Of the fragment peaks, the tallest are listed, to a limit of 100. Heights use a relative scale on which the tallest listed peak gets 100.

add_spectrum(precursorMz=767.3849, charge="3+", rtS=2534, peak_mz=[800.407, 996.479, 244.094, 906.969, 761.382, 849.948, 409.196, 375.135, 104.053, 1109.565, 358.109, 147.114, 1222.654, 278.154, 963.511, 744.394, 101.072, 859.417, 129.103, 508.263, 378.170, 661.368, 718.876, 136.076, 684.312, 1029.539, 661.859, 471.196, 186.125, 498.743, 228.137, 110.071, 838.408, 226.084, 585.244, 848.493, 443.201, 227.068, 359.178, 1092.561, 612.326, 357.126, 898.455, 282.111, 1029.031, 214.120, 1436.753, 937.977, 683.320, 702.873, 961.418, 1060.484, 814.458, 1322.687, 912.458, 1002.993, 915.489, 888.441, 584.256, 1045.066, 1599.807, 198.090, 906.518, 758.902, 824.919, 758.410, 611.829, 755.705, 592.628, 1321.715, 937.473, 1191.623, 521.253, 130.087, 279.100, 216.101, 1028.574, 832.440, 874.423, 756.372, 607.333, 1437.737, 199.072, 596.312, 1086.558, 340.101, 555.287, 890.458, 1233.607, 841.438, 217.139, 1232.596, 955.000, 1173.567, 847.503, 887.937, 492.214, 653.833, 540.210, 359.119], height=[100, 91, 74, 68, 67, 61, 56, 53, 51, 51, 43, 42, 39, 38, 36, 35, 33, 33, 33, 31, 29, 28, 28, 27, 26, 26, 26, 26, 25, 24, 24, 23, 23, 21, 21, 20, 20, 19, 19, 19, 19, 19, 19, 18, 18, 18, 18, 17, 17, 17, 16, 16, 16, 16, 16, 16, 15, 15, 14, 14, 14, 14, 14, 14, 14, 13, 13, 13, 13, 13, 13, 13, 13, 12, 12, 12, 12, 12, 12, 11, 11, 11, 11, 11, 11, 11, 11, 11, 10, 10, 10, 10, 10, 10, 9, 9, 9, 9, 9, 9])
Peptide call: QDMLNVYDVLLHDHVVMMK
Chance of being right: 99%
Modifications: none; Elemental formula: C101H162N26O29S3; Calculated mass: 2299.1163 Da; Precursor mass error: +7.2 ppm; Bond coverage: 17 of 18; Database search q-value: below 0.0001; Measured neutral mass: 2299.133 Da; Order not shown by the fragments: Q1-D2
Peaks accounted for: 101.072 [a1], 104.053 [imm. M], 110.071 [imm. H], 129.103 [y1-H2O], 130.087 [y1-NH3], 136.076 [imm. Y], 147.114 [y1], 186.125 [int(NV-CO)], 214.120 [int(NV)], 216.101 [a2], 226.084 [b2-H2O], 227.068 [b2-NH3], 228.137 [int(LN)], 244.094 [b2], 278.154 [y2], 279.100 [int(YD)], 357.126 [b3-H2O], 358.109 [b3-NH3], 359.178 [int(MLN)], 375.135 [b3], 378.170 [int(VYD)], 409.196 [y3], 471.196 [b4-NH3], 492.214 [int(NVYD)], 498.743 [y8^2], 508.263 [y4], 555.287 [y9^2], 584.256 [b5-H2O], 585.244 [b5-NH3], 607.333 [y5], 611.829 [y10^2], 612.326 [y10^2 M+1], 661.368 [y11^2], 683.320 [b6-H2O], 684.312 [b6-NH3], 718.876 [y12^2], 744.394 [y6], 761.382 [p-H2O^3], 800.407 [y13^2], 838.408 [b14-H2O^2], 841.438 [y14-NH3^2], 849.948 [y14^2], 859.417 [y7], 887.937 [b15-H2O^2], 888.441 [b15-H2O^2 M+1], 898.455 [y15-NH3^2], 906.969 [y15^2], 937.473 [b16-H2O^2], 937.977 [b16-H2O^2 M+1], 955.000 [y16-NH3^2], 961.418 [b8-H2O], 963.511 [y16^2], 996.479 [y8], 1002.993 [b17-H2O^2], 1029.031 [y17^2], 1029.539 [y17^2 M+1], 1060.484 [b9-H2O], 1109.565 [y9], 1173.567 [b10-H2O], 1222.654 [y10], 1321.715 [y11], 1436.753 [y12], 1599.807 [y13]

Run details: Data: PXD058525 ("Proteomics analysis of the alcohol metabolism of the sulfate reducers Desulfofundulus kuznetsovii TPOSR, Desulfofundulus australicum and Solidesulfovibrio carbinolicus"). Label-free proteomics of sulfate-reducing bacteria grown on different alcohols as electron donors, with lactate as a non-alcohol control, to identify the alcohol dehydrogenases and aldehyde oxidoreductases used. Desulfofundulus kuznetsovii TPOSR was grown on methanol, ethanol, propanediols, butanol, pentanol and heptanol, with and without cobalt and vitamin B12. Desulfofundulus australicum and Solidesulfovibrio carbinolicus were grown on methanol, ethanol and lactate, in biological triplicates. Experimental condition: material: cells; genotype: wild type; treatment: electron donor: methanol; dose: 20 mM; medium: sulfate basal medium with cobalt and vitamin B12; time: mid-exponential phase. Digestion enzyme: trypsin. The measurements used Orbitrap Exploris 480 as the mass spectrometer and HCD for fragmentation.